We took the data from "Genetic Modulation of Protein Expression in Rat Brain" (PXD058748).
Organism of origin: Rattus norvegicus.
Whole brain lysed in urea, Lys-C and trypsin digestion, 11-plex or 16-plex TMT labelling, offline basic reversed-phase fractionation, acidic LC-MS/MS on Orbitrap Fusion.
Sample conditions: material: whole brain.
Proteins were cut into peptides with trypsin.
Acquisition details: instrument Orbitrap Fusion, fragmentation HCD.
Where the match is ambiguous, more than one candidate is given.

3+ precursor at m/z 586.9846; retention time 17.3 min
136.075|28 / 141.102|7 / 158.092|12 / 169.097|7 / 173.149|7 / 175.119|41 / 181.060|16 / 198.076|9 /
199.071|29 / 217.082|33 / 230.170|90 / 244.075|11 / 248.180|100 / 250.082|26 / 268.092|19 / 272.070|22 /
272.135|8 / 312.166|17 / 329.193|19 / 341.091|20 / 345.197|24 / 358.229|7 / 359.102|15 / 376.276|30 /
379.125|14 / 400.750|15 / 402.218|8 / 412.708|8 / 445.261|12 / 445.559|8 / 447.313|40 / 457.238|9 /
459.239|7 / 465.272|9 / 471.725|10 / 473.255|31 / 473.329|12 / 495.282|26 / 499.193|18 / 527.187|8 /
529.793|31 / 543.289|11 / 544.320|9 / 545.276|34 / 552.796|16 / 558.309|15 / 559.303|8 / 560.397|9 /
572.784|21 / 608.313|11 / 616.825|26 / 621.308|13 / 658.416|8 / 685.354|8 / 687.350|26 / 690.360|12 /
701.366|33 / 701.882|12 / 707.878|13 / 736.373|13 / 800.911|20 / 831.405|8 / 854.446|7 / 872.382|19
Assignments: 175.119 y1 +R, 329.193 y3 +PG, 400.750 y5++ +NK(+229.16), 465.272 y6++ +E, 529.793 y7++ +E, 707.878 y11++, 345.197 b1 +(+229.16)-D, 402.218 b2 +G, 473.255 b3 +A, 701.366 b5 +LD, 158.092 y1-NH3, 312.166 y3-NH3, 445.261 a3, 230.170 whole tag
Proposed peptides:
  (+229.16)-DGALDEENK(+229.16)PGR (99%)
Mods: a TMT 6/10/11-plex tag on the N-terminus and a TMT 6/10/11-plex tag on K9; Calculated mass: 1757.9314 Da; Order not shown by the fragments: L4-D5, N8-K9, P10-G11